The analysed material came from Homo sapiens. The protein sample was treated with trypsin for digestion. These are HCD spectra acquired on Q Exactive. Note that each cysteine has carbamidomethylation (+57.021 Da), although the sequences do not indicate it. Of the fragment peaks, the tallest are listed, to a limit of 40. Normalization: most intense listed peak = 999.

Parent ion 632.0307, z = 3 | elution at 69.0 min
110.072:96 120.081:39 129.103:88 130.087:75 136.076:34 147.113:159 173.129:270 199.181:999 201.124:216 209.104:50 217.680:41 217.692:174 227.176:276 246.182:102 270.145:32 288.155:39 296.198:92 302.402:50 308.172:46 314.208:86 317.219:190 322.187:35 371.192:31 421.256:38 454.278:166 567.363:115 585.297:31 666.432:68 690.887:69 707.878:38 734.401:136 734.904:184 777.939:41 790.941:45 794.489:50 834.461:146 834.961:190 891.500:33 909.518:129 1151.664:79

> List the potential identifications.
1. LLSLSTQK(gg)DQVLHAVK: 99%

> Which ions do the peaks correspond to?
[(199.181, "a2"), (227.176, "b2"), (173.129, "LS-CO internal"), (201.124, "LS internal"), (834.961, "y14 2+ M+1"), (317.219, "y3"), (734.904, "y12 2+ M+1"), (454.278, "y4"), (147.113, "y1"), (834.461, "y14 2+"), (734.401, "y12 2+"), (909.518, "y8"), (567.363, "y5"), (246.182, "y2"), (110.072, "Imm-H"), (296.198, "b3-H2O"), (129.103, "y1-H2O"), (314.208, "b3"), (1151.664, "y9"), (130.087, "y1-NH3"), (690.887, "y11 2+"), (666.432, "y6"), (209.104, "HA internal"), (794.489, "y7"), (308.172, "HAV internal"), (790.941, "y13 2+"), (288.155, "SLS internal"), (421.256, "VLHA internal"), (322.187, "LHA internal"), (891.500, "y8-H2O"), (270.145, "SLS-H2O internal"), (585.297, "K(gg)DQV internal")]